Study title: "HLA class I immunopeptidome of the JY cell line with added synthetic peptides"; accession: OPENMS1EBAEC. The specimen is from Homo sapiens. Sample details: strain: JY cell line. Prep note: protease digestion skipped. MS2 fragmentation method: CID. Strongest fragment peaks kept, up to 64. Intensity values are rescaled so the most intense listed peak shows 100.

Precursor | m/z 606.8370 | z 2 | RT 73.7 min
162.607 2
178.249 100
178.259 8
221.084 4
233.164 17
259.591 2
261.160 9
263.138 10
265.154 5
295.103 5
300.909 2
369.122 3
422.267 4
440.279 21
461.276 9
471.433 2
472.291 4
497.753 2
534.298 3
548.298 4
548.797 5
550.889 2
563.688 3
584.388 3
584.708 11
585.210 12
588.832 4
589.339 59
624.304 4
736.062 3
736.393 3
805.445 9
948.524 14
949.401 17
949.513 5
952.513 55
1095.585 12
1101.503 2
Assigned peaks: 265.154 [y2 +FV], 461.276 [y4 +PV], 805.445 [y7 +SEK], 952.513 [y8 +F], 261.160 [b2 +FI], 624.304 [b5 +FSE], 948.524 [b8 +KPV], 1095.585 [b9 +F], 548.298 [b9++], 233.164 [a2], 472.291 [internal KPVF], 548.797 [b9++ 13C]
Interpretation: FIFSEKPVFV - 99%
Elemental formula: C62H89N11O14
Theoretical neutral mass: 1211.6590 Da
Precursor mass error: +0.3 ppm
Intensity explained: 33%
Cleavages seen: 6 of 9
From protein: Sortilin-related receptor (SORL1, Q92673)
Position in protein: 574-583
Precursor neutral mass: 1211.659 Da
Residues the ladder does not order: F1-I2, S4-E5, P7-V8